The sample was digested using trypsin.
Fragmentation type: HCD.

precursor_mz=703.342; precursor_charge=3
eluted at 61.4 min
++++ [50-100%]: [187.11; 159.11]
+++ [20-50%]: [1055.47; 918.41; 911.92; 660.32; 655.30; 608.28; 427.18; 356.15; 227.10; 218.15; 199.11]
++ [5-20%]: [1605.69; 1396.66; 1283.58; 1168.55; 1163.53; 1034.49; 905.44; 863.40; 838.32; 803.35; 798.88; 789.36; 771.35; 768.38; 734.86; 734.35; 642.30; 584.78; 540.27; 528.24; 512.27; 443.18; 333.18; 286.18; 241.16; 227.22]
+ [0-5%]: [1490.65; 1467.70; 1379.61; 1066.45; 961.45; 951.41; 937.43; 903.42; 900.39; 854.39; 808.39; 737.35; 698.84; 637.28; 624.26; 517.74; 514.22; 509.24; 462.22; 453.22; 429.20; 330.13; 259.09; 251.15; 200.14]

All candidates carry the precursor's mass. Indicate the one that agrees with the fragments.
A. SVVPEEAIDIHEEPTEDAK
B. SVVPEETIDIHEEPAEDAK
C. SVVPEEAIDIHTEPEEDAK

(A)
b and y ions with a match: 23 for A, 12 for B and 21 for C.

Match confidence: very high, 99%
Annotated peaks:
159.11 a2
187.11 b2
1055.47 y9
218.15 y2
660.32 y6
427.18 internal PEEA
227.10 internal PE
911.92 y16++
655.30 internal PEEAID
608.28 y16+++
199.11 internal PT
356.15 internal PEE
918.41 y8
1283.58 y11
528.24 y9++
798.88 y14++
789.36 y7
584.78 y10++
286.18 b3
1168.55 y10
863.40 y15++
333.18 y3
734.86 y13++ 13C
734.35 y13++
443.18 internal PTED
642.30 y11++
540.27 internal PEEAI
1396.66 y12
512.27 b5
771.35 y7-H2O
698.84 y12++
1467.70 y13
900.39 y8-H2O
251.15 internal IH
330.13 internal EEA
200.14 y2-H2O
854.39 y15-H2O++
259.09 internal EE
462.22 y4
429.20 internal EAID
514.22 internal PTEDA
509.24 internal IHEE
961.45 y17++